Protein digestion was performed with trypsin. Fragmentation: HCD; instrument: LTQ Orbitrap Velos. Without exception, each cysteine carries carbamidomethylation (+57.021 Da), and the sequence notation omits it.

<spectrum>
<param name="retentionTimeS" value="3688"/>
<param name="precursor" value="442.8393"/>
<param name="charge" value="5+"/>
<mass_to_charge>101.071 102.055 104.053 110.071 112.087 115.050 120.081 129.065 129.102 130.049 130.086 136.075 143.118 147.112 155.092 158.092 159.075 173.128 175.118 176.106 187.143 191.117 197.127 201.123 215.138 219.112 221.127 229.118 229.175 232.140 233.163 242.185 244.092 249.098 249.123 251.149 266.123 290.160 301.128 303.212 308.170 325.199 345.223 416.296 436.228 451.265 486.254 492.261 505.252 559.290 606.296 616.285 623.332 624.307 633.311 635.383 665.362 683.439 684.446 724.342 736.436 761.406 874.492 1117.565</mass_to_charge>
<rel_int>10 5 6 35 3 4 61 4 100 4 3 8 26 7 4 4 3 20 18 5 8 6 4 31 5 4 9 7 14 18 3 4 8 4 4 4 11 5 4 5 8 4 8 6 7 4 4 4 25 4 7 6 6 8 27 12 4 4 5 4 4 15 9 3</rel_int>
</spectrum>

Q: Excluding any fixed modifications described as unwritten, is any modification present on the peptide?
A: None to report.

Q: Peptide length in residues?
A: 19 residues.

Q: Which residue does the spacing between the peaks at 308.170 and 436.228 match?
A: Peak-to-peak difference 128.058; matches glutamine (Q), residue mass 128.059.

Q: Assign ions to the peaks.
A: {"175.118": "y_1", "232.140": "y_2", "345.223": "y_3", "505.252": "y_4", "633.311": "y_5", "761.406": "y_6", "874.492": "y_7", "1117.565": "y_9", "559.290": "y_9 2+", "623.332": "y_10 2+", "308.170": "b_3", "436.228": "b_4", "624.307": "b_6", "158.092": "y_1-NH3", "616.285": "y_5-NH3", "290.160": "b_3-H2O", "606.296": "b_6-H2O", "143.118": "a_2", "101.071": "Imm-Q", "102.055": "Imm-E", "110.071": "Imm-H", "112.087": "Imm-R-NH3"}

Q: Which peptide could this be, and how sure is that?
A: {"GIHQSTIDLKNELKQCIGR": 0.99}